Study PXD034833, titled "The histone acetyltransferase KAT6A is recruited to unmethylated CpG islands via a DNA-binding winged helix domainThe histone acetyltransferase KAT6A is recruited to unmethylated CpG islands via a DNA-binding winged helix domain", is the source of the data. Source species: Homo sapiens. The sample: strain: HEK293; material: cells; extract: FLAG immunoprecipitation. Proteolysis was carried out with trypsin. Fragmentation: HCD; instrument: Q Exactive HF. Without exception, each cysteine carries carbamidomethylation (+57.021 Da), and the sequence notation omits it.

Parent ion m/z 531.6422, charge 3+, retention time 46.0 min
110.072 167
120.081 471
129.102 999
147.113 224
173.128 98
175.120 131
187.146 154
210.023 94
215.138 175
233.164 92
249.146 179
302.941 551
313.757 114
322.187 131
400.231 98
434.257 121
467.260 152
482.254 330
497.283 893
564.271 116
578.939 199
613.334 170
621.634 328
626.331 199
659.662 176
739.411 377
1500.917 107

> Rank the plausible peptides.
KNQIEIKLEPPQR (0.99)

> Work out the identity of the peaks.
y1: 175.120
y3: 400.231
y4: 497.283
y4++: 249.146
y5: 626.331
y6: 739.411
y7++: 434.257
b5: 613.334
b4-NH3: 467.260